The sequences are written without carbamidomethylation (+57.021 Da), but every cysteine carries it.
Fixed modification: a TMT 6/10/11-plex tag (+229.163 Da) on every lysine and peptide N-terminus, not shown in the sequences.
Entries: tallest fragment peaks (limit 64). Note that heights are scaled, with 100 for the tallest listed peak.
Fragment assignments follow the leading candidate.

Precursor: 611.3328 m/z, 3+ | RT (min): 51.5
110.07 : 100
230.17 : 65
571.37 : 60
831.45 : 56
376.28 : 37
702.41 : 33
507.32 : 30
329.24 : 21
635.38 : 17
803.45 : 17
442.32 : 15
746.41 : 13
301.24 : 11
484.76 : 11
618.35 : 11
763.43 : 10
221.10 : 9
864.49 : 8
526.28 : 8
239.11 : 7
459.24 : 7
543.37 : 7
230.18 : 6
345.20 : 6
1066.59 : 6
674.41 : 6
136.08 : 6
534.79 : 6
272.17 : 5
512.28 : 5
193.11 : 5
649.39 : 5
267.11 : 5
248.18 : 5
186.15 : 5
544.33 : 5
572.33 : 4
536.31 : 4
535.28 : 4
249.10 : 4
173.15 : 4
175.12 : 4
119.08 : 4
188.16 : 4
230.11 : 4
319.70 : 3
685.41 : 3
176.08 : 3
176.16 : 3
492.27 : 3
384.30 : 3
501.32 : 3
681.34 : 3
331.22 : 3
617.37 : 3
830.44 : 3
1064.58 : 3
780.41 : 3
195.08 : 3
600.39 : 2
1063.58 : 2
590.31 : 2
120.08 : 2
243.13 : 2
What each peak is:
- 110.07: immonium H
- 221.10: int(HT-H2O)
- 230.11: int(TQ)
- 230.17: cleaved tag
- 239.11: int(HT)
- 243.13: int(LE)
- 249.10: int(EH-H2O)
- 267.11: int(EH)
- 301.24: a1
- 329.24: b1
- 376.28: y1
- 442.32: b2
- 484.76: b6++
- 492.27: y6-H2O++
- 507.32: y2
- 526.28: b7-H2O++
- 535.28: b7++
- 543.37: a3
- 571.37: b3
- 590.31: b8-H2O++
- 617.37: y3-H2O
- 618.35: y3-NH3
- 635.38: y3
- 674.41: a4
- 702.41: b4
- 746.41: y4-NH3
- 763.43: y4
- 803.45: a5
- 831.45: b5
- 864.49: y5
Call: VLEMEHTQQMK
How sure: secure, 99%
Chemical formula: C73[13C]8H136N18[15N]2O23S2 | Backbone bonds with an ion: 10 of 10 | From protein: Dysbindin (DTNBP1, Q96EV8) | Species: Homo sapiens | Precursor neutral mass: 1830.977 Da | Residues whose order the peaks leave open: none

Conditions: The sample was obtained from Homo sapiens. Experimental condition: run type: fraction series; material: cells; fraction: 4. The proteins underwent trypsin digestion. Fragmentation by HCD; spectra measured on Q Exactive HF.